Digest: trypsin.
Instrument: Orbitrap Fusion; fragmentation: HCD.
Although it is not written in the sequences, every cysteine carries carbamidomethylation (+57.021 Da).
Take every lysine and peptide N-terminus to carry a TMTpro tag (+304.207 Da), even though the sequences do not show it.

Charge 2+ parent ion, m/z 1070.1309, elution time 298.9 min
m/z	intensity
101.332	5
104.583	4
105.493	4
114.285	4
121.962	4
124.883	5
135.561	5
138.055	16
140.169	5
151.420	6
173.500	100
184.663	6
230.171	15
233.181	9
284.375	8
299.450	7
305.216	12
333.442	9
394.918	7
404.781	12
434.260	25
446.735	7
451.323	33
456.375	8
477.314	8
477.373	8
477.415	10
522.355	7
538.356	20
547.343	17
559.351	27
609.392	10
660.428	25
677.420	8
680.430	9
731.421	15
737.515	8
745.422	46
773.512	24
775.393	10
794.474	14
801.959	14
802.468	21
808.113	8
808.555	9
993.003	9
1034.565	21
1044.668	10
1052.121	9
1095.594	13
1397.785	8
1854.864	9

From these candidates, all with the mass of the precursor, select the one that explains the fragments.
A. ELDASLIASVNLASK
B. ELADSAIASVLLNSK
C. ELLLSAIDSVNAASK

Selected: C, ELLLSAIDSVNAASK.

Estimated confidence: confident, 99%
Peaks accounted for:
451.323 y(1)
434.260 b(1)
660.428 b(3)
773.512 b(4)
538.356 y(2)
547.343 b(2)
731.421 y(12)-H2O²⁺
794.474 y(5)
1095.594 y(8)
305.216 tag ion
1044.668 b(7)
609.392 y(3)
680.430 y(4)